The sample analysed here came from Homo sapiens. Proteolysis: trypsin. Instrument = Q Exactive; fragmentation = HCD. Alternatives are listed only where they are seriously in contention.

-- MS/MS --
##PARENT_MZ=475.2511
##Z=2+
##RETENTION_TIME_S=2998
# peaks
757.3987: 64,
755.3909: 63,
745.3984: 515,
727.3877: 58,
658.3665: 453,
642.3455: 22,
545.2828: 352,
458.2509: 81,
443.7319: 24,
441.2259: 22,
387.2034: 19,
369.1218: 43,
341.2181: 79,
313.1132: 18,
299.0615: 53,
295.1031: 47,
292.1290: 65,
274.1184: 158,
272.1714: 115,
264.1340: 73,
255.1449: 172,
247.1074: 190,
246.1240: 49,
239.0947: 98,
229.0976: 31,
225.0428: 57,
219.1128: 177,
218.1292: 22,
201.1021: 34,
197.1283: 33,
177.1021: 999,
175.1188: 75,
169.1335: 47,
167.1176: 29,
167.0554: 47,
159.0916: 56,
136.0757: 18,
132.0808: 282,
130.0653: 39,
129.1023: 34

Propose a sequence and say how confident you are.
1. (cam)-FSLSWPR 85%

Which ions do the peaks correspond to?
[(175.1188, "y1"), (272.1714, "y2"), (458.2509, "y3"), (545.2828, "y4"), (658.3665, "y5"), (745.3984, "y6"), (292.1290, "b2"), (255.1449, "y2-NH3"), (441.2259, "y3-NH3"), (727.3877, "y6-H2O"), (274.1184, "b2-H2O"), (387.2034, "b3-H2O"), (177.1021, "a1"), (264.1340, "a2"), (159.0916, "W immonium")]

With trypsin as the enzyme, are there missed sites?
No site was missed.

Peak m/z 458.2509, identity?
m/z 458.2509 represents y3, namely the last 3 residues (WPR), charge 1+.

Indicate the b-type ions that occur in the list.
b2.